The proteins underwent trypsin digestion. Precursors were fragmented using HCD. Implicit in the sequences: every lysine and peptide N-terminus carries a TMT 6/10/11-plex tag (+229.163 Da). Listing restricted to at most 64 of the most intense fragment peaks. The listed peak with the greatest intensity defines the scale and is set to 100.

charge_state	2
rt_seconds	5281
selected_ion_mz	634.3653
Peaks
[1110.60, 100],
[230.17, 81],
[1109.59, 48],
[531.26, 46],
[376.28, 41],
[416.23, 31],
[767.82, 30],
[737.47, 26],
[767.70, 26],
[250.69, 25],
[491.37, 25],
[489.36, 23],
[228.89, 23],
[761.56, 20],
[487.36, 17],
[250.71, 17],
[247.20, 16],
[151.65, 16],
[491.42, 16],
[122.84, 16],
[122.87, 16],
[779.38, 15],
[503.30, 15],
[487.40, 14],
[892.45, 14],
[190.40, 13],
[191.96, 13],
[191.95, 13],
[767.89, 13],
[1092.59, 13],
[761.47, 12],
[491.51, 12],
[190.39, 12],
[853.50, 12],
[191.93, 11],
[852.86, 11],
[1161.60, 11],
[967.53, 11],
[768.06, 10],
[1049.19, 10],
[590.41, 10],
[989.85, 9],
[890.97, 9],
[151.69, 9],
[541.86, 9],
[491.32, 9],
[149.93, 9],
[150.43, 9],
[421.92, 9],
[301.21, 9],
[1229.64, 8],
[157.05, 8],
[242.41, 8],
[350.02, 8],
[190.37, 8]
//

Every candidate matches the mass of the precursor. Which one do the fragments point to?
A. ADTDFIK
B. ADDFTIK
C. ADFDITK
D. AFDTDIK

Answer: B

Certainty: probable
Labelled peaks:
230.17	whole tag
301.21	b(1)
376.28	y(1)
416.23	b(2)
489.36	y(2)
531.26	b(3)
590.41	y(3)
737.47	y(4)
779.38	b(5)
892.45	b(6)
967.53	y(6)